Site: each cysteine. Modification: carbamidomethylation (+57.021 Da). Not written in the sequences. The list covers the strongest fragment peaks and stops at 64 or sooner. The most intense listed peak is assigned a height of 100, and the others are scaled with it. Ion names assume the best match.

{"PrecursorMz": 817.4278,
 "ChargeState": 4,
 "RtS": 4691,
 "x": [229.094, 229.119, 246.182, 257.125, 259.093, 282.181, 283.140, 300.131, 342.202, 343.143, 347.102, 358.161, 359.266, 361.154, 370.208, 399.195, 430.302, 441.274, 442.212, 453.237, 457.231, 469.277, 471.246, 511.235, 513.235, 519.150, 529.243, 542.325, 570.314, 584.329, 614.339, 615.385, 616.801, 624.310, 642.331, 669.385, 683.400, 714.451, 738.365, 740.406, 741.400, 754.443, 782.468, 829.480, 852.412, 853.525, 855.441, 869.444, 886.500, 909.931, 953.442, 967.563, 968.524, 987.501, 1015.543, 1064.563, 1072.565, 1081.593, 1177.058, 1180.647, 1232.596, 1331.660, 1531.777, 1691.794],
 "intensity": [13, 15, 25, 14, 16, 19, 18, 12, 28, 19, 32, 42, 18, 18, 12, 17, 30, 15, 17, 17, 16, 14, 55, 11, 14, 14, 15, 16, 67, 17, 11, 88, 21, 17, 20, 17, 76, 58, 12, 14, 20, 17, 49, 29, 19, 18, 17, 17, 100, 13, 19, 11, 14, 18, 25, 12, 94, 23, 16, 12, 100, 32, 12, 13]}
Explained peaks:
y2+ +VK: 246.182
y3+ +L: 359.266
y4+ +A: 430.302
y6+ +GQ: 615.385
y7+ +V: 714.451
y8+ +D: 829.480
y9+ +G: 886.500
y10+ +E: 1015.543
y11+ +G: 1072.565
y12+ +C: 1232.596
y12++: 616.801
y13+ +V: 1331.660
y15+ +SL: 1531.777
b3+ +LVE: 342.202
b4+ +E: 471.246
b5+ +V: 570.314
b6+ +L: 683.400
b7+ +V: 782.468
b10+ +ANN: 1081.593
b4-H2O+: 453.237
b10-NH3+: 1064.563
internal NN: 229.094
internal VE: 229.119
internal GQA: 257.125
internal EE: 259.093
internal PAL: 282.181
internal NPA: 283.140
internal ANN: 300.131
internal LCS-H2O: 343.143
internal CGE: 347.102
internal VEE: 358.161
internal LCS: 361.154
internal GQAL: 370.208
internal EVLV: 441.274
internal PALC: 442.212
internal VEEV: 457.231
internal PALCS: 529.243
internal PALCSL: 642.331
Potential peptides:
* LVEEVLVANNVNPALCSLVCGEGDVGQALVK	high
PTMs: only the fixed ones
Elemental formula: C140H236N38O47S2
Error: +4.1 ppm
Backbone bonds with an ion: 18 of 30
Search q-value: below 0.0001
Residues whose order the peaks leave open: L1-E3, A8-N10, V11-C16, S17-L18, G26-Q27, V30-K31

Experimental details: Proteins were subjected to digestion with trypsin. Fragmented using HCD.